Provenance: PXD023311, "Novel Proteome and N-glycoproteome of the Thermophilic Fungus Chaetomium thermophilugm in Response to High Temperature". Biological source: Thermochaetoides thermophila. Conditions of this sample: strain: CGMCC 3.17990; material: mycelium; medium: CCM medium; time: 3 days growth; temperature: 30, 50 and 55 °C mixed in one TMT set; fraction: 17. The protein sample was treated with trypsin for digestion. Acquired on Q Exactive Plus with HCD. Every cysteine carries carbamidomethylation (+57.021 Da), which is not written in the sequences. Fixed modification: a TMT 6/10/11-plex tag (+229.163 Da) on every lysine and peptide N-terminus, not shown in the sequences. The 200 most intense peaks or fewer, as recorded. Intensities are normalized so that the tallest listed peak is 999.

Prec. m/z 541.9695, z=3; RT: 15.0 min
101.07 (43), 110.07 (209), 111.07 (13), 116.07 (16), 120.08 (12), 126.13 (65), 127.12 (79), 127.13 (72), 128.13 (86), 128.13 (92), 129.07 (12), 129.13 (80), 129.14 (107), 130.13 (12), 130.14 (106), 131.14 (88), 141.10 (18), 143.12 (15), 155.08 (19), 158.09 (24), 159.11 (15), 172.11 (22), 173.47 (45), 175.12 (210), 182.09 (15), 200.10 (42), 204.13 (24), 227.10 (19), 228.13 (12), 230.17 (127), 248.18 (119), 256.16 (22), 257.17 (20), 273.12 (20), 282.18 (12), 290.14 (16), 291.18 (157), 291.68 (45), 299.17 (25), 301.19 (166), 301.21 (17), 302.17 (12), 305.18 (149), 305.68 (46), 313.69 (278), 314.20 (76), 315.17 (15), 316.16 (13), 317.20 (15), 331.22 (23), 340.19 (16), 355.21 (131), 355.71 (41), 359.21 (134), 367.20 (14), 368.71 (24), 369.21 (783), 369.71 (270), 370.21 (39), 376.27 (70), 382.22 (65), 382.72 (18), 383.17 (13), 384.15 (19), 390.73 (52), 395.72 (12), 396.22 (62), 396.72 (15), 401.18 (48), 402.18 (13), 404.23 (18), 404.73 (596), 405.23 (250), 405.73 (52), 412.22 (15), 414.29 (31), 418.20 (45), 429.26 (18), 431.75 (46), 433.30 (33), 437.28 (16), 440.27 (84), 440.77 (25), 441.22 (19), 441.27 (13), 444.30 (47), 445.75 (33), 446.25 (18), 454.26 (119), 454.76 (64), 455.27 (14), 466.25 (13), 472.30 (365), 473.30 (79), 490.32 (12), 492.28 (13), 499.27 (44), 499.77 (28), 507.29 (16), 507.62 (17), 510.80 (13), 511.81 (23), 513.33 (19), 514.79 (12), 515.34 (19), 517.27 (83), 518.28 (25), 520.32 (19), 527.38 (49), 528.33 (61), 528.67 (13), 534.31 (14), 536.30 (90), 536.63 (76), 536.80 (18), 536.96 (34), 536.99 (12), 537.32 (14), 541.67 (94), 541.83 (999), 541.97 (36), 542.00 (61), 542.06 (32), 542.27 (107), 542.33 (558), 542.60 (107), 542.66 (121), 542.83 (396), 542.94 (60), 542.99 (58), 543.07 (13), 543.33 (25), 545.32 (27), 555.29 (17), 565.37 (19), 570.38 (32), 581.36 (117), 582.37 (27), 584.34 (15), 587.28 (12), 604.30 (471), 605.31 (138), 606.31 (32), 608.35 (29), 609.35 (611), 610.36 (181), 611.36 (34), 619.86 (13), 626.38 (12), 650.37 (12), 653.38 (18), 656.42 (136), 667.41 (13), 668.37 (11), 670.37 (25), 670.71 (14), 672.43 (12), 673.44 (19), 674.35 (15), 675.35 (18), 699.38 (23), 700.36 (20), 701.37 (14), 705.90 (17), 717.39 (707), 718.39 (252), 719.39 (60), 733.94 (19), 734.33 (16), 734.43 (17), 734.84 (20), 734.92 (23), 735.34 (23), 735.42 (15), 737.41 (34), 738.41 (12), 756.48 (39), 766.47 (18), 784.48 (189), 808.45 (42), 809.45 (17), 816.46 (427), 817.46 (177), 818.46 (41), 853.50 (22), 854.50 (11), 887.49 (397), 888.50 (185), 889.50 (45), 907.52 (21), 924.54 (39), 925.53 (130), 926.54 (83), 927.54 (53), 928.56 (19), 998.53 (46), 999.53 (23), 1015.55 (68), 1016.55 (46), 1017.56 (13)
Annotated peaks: y1 +R = 175.12, y2 +D = 290.14, y3 +Q = 418.20, y4 +V = 517.27, y5 +S = 604.30, y6 +L = 717.39, y7 +V = 816.46, y8 +A = 887.49, y9 +Q = 1015.55, b1 +E = 359.21, b2 +L = 472.30, b3 +H = 609.35, b3²⁺ = 305.18, b4 +Q = 737.41, b4²⁺ = 369.21, b5 +A = 808.45, b5²⁺ = 404.73, b6 +V = 907.52, b6²⁺ = 454.26, b7²⁺ +L = 510.80, y1-NH3 = 158.09, y2-NH3 = 273.12, y3-NH3 = 401.18, y5-NH3 = 587.28, y6-H2O = 699.38, y6-NH3 = 700.36, y9-NH3 = 998.53, y9-H2O²⁺ = 499.27, b5-H2O²⁺ = 395.72, b5-NH3²⁺ = 396.22, b6-NH3²⁺ = 445.75, b8-H2O²⁺ = 545.32, a1 = 331.22, a2 = 444.30, a3 = 581.36, p-NH3³⁺ = 536.30, p³⁺ = 541.97, int. QA-CO = 172.11, int. QA = 200.10, int. VQ = 228.13, int. QAV = 299.17, int. SVQ = 315.17, immonium Q = 101.07, immonium H = 110.07, whole tag = 230.17, reporter = 126.13, reporter = 127.12, reporter = 127.13, reporter = 128.13, reporter = 128.13, reporter = 129.13, reporter = 129.14, reporter = 130.13, reporter = 130.14, reporter = 131.14, immonium H M+1 = 111.07, b3²⁺ M+1 = 305.68, b4²⁺ M+1 = 369.71, b4²⁺ M+2 = 370.21, b5-NH3²⁺ M+1 = 396.72, y3-NH3 M+1 = 402.18, b5²⁺ M+1 = 405.23, b5²⁺ M+2 = 405.73, b6-NH3²⁺ M+1 = 446.25, b6²⁺ M+1 = 454.76, b6²⁺ M+2 = 455.27, b2 M+1 = 473.30, y9-H2O²⁺ M+1 = 499.77, y4 M+1 = 518.28, p-NH3³⁺ M+1 = 536.63, p-NH3³⁺ M+2 = 536.96, a3 M+1 = 582.37, y5 M+1 = 605.31, y5 M+2 = 606.31, b3 M+1 = 610.36, b3 M+2 = 611.36, y6-NH3 M+1 = 701.37, y6 M+1 = 718.39, y6 M+2 = 719.39, b4 M+1 = 738.41, b5 M+1 = 809.45, y7 M+1 = 817.46, y7 M+2 = 818.46, y8 M+1 = 888.50, y8 M+2 = 889.50, y9-NH3 M+1 = 999.53, y9 M+1 = 1016.55, y9 M+2 = 1017.56
ID: ELHQAVLSVQDR, probability 0.99
Modifications: only the fixed ones
Elemental formula: C67[13C]4H119N20[15N]O22
Precursor mass error: -4.7 ppm
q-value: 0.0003
Protein: EKC/KEOPS complex subunit GON7 (CTHT_0004960, G0RY06)
Position in protein: 42-53
Species: Chaetomium thermophilum
Stretches of unproven order: none